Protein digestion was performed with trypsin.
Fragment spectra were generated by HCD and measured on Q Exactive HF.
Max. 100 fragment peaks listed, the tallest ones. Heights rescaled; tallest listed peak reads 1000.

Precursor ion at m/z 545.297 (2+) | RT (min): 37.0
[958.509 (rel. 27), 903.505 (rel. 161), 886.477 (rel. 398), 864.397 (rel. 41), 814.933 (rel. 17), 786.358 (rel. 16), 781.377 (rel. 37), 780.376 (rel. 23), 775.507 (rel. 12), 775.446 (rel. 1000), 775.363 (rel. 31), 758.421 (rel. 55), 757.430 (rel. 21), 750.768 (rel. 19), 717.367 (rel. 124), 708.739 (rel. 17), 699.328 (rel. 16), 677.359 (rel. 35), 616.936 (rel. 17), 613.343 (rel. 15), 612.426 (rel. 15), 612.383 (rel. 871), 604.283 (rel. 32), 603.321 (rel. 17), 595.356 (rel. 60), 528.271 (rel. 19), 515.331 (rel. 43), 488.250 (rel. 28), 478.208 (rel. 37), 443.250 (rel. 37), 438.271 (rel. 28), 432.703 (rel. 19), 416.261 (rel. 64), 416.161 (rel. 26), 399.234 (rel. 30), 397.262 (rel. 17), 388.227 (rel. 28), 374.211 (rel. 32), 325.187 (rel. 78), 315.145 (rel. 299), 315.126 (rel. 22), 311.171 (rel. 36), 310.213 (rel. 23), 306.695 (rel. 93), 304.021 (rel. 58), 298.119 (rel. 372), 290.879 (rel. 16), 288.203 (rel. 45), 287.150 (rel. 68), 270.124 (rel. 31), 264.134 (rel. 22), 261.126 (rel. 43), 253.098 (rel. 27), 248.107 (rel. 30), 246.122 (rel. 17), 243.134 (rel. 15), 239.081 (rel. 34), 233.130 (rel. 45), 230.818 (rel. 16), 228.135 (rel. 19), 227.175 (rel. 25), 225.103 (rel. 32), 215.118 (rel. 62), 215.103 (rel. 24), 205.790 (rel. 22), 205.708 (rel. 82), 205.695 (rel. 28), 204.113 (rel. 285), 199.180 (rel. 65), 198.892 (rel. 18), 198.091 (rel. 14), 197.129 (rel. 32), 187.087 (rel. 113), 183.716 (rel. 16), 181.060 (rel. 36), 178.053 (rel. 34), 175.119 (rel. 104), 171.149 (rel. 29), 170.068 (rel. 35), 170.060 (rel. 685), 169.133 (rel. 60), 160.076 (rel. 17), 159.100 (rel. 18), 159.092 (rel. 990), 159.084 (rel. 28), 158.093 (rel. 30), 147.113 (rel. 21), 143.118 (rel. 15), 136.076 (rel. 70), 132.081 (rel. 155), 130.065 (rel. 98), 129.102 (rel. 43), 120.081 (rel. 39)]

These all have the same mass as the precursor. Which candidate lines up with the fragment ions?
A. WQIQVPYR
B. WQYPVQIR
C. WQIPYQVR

B, sequence WQYPVQIR.

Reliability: confident
Fragment annotation: 775.45 (y6), 159.09 (immonium W), 612.38 (y5), 886.48 (y7-NH3), 298.12 (b2-NH3), 315.15 (b2), 903.51 (y7), 175.12 (y1), 306.70 (y5(2+)), 325.19 (PVQ internal), 136.08 (immonium Y), 287.15 (a2), 416.26 (y3), 595.36 (y5-NH3), 169.13 (PV-CO internal), 758.42 (y6-NH3), 288.20 (y2), 515.33 (y4), 478.21 (b3), 197.13 (PV internal), 158.09 (y1-NH3), 399.23 (y3-NH3), 388.23 (y6(2+)), 438.27 (PVQI internal), 488.25 (QYPV internal), 228.14 (VQ internal)